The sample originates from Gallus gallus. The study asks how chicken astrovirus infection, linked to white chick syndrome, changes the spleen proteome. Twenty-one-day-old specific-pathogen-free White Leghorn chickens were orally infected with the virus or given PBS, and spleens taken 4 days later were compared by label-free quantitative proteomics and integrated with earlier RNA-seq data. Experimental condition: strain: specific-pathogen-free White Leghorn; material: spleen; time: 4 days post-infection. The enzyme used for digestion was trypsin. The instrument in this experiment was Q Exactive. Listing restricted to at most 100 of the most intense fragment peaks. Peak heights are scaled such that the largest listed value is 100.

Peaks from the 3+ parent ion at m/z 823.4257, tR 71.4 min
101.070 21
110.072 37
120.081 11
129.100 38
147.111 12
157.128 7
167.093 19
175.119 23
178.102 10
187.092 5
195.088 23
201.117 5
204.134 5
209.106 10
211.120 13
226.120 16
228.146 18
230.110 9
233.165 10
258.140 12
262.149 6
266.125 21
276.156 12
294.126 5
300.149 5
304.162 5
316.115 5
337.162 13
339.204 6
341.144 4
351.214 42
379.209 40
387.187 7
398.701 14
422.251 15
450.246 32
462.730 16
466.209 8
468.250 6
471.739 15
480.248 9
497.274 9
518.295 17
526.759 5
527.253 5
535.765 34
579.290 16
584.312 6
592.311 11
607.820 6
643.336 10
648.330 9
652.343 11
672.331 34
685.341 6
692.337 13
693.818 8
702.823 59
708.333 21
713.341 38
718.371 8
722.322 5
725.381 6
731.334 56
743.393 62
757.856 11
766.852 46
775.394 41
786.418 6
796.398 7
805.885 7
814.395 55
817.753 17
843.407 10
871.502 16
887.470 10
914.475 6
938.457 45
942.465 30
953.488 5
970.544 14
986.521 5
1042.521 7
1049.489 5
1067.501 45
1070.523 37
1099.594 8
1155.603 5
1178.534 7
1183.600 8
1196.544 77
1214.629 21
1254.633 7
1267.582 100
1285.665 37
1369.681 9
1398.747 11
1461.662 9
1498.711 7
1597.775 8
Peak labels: 147.111: y1, 276.156: y2, 743.393: y6, 871.502: y7, 970.544: y8, 1099.594: y9, 1214.629: y10, 607.820: y10^2, 1285.665: y11, 643.336: y11^2, 1398.747: y12, 228.146: b2, 497.274: b5, 584.312: b6, 814.395: b8, 942.465: b9, 471.739: b9^2, 1070.523: b10, 535.765: b10^2, 1183.600: b11, 592.311: b11^2, 1254.633: b12, 1369.681: b13, 685.341: b13^2, 1498.711: b14, 1597.775: b15, 258.140: y2-H2O, 387.187: y3-H2O, 725.381: y6-H2O, 211.120: b2-NH3, 379.209: b4-NH3, 480.248: b5-NH3, 796.398: b8-H2O, 398.701: b8-H2O^2, 462.730: b9-H2O^2, 526.759: b10-H2O^2, 527.253: b10-NH3^2, 914.475: a9, 817.753: p-NH3^3, 316.115: internal ADE, 339.204: internal PQL, 101.070: imm(Q)
Possible peptides:
#1 ARPATSETQQIADEVKPQLEEK (99%)
Formula: C104H174N30O39; Bond coverage: 14 of 21; Protein: Cystatin B (CSTB, F1NHH1); Position in protein: 9-30; Protein's organism: Gallus gallus; Observed mass: 2467.255 Da; Order not fixed by the main ion series: A1-R2, P3-T5, E7-T8, P17-E20
Probable co-eluting peptide: IAGHAEEYGAETLER/2 at m/z 823.39, with 175.119: y1, 304.162: y2, 450.246: b5, 518.295: y4, 579.290: b6, 708.333: b7, 718.371: y6, 775.394: y7, 938.457: y8, 1067.501: y9, 1196.544: y10, 1267.582: y11, 1461.662: y13